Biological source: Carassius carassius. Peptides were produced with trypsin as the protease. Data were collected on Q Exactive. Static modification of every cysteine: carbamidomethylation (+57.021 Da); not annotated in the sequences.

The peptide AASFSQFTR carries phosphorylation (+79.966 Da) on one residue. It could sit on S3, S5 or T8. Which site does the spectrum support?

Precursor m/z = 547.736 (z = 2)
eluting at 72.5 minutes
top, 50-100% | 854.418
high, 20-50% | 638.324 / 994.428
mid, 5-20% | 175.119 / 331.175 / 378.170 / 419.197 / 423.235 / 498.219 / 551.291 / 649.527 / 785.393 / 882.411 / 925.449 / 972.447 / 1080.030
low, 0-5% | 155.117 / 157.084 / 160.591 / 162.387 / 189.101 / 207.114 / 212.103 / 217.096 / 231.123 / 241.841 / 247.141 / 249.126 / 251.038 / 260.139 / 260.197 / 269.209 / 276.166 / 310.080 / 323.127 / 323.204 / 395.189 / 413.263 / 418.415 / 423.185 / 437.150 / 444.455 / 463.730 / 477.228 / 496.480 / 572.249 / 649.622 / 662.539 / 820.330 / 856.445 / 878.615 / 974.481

Checked against b3 at 310.080, y5 at 638.324 and y6 at 785.393: S3 fits, no fit for S5. Ion evidence (y3 at 423.235, y5 at 638.324 and y6 at 785.393) fits S3, not T8. The modification is located at S3, i.e. AAS[+79.9663]FSQFTR.

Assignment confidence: 99%
Ion assignments:
175.119,y1
276.166,y2
423.235,y3
551.291,y4
638.324,y5
785.393,y6
310.080,b3
854.418,y7-H3PO4
925.449,y8-H3PO4
212.103,b3-H3PO4